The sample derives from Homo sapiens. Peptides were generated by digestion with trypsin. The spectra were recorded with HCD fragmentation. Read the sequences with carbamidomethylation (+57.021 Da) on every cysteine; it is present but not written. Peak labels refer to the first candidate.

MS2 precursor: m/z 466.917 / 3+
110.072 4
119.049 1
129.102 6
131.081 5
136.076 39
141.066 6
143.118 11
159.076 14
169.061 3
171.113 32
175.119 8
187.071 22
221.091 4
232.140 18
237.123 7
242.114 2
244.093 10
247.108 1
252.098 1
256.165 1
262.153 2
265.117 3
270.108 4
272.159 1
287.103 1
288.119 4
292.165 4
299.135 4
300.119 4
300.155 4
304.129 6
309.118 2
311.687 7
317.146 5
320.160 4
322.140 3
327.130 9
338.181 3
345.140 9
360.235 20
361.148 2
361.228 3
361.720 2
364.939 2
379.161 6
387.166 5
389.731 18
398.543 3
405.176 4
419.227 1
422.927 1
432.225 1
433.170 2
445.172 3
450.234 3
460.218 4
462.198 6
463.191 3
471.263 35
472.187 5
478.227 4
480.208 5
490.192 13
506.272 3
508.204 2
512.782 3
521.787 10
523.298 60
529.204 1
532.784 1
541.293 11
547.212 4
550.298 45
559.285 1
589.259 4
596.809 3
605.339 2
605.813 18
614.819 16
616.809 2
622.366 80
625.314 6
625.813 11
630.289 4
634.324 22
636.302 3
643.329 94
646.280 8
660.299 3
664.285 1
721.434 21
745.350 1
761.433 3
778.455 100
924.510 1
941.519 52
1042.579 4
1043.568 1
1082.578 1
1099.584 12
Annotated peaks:
- y1, 175.12
- y2, 232.14
- y3, 360.24
- y4, 523.30
- y4^2+, 262.15
- y5, 622.37
- y5^2+, 311.69
- y6, 721.43
- y7, 778.46
- y7^2+, 389.73
- y8, 941.52
- y8^2+, 471.26
- y9^2+, 521.79
- y10, 1099.58
- y10^2+, 550.30
- y11^2+, 614.82
- y12^2+, 643.33
- b2, 171.11
- b3, 300.16
- y4-NH3, 506.27
- y5-NH3, 605.34
- y7-NH3, 761.43
- y9-H2O^2+, 512.78
- y10-H2O^2+, 541.29
- y11-H2O^2+, 605.81
- y12-H2O^2+, 634.32
- b7-H2O, 660.30
- a2, 143.12
- a3, 272.16
- int. GT-CO, 131.08
- int. GT-H2O, 141.07
- int. GT, 159.08
- int. GE-H2O, 169.06
- int. GE, 187.07
- int. YG, 221.09
- int. TY-CO, 237.12
- int. GEG, 244.09
- int. TY-H2O, 247.11
- int. GVV, 256.17
- int. TY, 265.12
- int. EGT-H2O, 270.11
- int. EGT, 288.12
- int. YK, 292.17
- int. GTY-H2O, 304.13
- int. YGV, 320.16
- int. GTY, 322.14
- int. GEGT, 345.14
- int. GTYG, 379.16
- int. YGVV, 419.23
- Y immonium, 136.08
ID: IGEGTYGVVYKGR - 99%
PTMs: none; Elemental formula: C63H99N17O19; Backbone bonds with an ion: 12 of 12; Source protein: Cyclin-dependent kinase 1 (CDK1, P06493); Observed mass: 1397.729 Da; Order not shown by the fragments: none